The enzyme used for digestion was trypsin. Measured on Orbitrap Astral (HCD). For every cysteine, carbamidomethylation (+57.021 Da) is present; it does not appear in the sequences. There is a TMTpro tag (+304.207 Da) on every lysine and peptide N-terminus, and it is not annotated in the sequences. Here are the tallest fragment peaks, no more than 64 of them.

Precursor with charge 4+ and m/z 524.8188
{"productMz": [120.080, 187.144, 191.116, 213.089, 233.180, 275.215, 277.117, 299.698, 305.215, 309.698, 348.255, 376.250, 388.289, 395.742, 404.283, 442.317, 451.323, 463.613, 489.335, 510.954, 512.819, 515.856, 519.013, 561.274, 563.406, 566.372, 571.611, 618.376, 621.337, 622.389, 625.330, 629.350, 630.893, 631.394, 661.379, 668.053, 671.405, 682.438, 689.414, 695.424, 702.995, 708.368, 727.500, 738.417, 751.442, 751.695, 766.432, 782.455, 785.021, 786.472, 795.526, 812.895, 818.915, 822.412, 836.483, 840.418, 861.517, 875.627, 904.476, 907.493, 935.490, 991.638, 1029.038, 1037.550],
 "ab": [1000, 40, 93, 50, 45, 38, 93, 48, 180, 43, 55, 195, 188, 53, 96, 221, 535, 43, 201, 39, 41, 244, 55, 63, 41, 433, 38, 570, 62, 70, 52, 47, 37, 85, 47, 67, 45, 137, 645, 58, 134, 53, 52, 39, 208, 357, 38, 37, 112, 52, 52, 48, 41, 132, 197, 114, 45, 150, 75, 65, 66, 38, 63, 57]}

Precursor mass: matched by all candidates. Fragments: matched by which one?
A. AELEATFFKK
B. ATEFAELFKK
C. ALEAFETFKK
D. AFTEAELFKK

Option: C; peptide: ALEAFETFKK. Matched b and y ions by option: 5 for A, 4 for B, 9 for C and 4 for D.

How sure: 0.99
Annotation: 120.080 = imm. F, 689.414 = b4+, 618.376 = b3+, 451.323 = y1+, 566.372 = y4++, 442.317 = y2++, 489.335 = b2+, 836.483 = b5+, 376.250 = b1+, 305.215 = tag ion, 277.117 = int FE, 695.424 = y6-H2O++, 348.255 = a1+, 671.405 = b4-H2O+, 630.893 = y5++